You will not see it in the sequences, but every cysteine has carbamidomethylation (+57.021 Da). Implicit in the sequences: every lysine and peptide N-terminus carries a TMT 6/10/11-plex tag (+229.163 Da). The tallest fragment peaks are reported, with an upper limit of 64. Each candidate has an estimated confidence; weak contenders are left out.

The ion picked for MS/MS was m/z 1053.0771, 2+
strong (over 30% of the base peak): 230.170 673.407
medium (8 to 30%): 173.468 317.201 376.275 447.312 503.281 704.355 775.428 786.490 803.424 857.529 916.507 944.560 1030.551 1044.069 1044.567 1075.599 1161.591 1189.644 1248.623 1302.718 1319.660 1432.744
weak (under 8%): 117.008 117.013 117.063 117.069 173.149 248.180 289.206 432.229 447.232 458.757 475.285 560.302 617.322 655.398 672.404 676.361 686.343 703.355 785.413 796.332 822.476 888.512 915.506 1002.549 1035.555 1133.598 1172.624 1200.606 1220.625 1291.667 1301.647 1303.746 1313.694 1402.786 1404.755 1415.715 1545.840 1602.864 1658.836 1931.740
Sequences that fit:
* SWGGSVINMSALPEAK: firm, 99%
PTMs: only the fixed ones
Molecular formula: C88[13C]8H155N21[15N]2O27S
Share of listed intensity explained: 88%
Backbone bonds with an ion: 14 of 15
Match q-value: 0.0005
Protein's organism: Chaetomium thermophilum
Precursor neutral mass: 2104.140 Da
What each peak is: 230.170 is tag ion | 289.206 is a1 | 317.201 is b1 | 376.275 is y1 | 447.312 is y2 | 475.285 is a2 | 503.281 is b2 | 560.302 is b3 | 617.322 is b4 | 655.398 is y4-H2O | 673.407 is y4 | 676.361 is a5 | 686.343 is b5-H2O | 704.355 is b5 | 775.428 is a6 | 785.413 is b6-H2O | 786.490 is y5 | 803.424 is b6 | 857.529 is y6 | 888.512 is a7 | 916.507 is b7 | 944.560 is y7 | 1002.549 is a8 | 1030.551 is b8 | 1044.069 is prec-H2O++ | 1044.567 is prec-NH3++ | 1075.599 is y8 | 1133.598 is a9 | 1161.591 is b9 | 1172.624 is y9-NH3 | 1189.644 is y9 | 1220.625 is a10 | 1248.623 is b10 | 1291.667 is a11 | 1301.647 is b11-H2O | 1302.718 is y10 | 1319.660 is b11 | 1404.755 is a12 | 1415.715 is b12-NH3 | 1432.744 is b12 | 1545.840 is y13 | 1602.864 is y14 | 1658.836 is b14

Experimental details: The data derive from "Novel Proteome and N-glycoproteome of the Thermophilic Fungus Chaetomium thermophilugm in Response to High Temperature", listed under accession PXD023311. The sample material stems from Thermochaetoides thermophila. Conditions of this sample: strain: CGMCC 3.17990; material: mycelium; medium: CCM medium; time: 3 days growth; temperature: 30, 50 and 55 °C mixed in one TMT set; fraction: 16. The enzyme used for digestion was trypsin. Run on Q Exactive Plus, fragmented with HCD.